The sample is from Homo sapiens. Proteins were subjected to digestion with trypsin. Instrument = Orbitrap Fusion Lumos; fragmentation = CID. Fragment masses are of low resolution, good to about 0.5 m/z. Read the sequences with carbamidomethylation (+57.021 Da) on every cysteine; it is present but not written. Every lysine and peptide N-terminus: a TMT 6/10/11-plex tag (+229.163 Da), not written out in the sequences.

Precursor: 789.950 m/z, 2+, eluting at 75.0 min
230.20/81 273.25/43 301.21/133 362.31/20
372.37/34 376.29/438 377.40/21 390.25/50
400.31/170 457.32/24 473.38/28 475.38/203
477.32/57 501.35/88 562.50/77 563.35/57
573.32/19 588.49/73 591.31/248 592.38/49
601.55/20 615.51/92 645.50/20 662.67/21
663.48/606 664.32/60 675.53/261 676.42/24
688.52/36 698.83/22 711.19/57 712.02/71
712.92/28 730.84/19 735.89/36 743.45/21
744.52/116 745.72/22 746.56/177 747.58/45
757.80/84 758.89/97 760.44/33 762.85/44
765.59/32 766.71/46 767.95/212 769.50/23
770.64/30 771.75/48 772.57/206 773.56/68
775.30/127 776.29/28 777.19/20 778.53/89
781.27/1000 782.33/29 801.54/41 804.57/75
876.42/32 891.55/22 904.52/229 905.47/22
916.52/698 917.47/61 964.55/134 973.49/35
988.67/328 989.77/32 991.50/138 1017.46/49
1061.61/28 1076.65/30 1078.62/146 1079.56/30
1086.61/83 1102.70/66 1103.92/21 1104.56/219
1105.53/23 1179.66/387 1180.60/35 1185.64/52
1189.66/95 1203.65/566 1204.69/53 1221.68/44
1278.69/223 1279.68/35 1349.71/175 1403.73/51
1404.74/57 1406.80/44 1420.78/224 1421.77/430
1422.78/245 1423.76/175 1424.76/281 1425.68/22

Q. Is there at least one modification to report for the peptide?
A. No, there is none to report.

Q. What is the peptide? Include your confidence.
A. AVTNCESLVK
Conf.: 0.99

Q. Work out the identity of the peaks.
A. 781.27 -> prec-18(2+); 1203.65 -> b9; 376.29 -> y1; 1179.66 -> y8; 675.53 -> y4; 904.52 -> b6; 1278.69 -> y9; 1104.56 -> b8; 475.38 -> y2; 400.31 -> b2; 1078.62 -> y7; 991.50 -> b7; 964.55 -> y6; 301.21 -> b1; 775.30 -> b5; 615.51 -> b4; 501.35 -> b3; 1086.61 -> b8-18; 804.57 -> y5; 588.49 -> y3; 1204.69 -> b9+i; 1185.64 -> b9-18; 273.25 -> a1; 1279.68 -> y9+i; 1180.60 -> y8+i; 973.49 -> b7-18; 372.37 -> a2; 1079.56 -> y7+i; 1061.61 -> y7-17; 776.29 -> b5+i; 473.38 -> a3; 457.32 -> y2-18; 676.42 -> y4+i; 1105.53 -> b8+i; 905.47 -> b6+i; 377.40 -> y1+i

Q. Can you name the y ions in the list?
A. y1, y2, y3, y4, y5, y6, y7, y8 and y9.

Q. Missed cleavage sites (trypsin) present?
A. Zero.

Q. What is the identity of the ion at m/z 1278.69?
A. The peak at m/z 1278.69 belongs to y9, i.e. the last 9 residues (VTNCESLVK), charge 1+.

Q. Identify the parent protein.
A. Histone-lysine N-methyltransferase SETDB1 (SETDB1, Q15047), residues 88 to 97.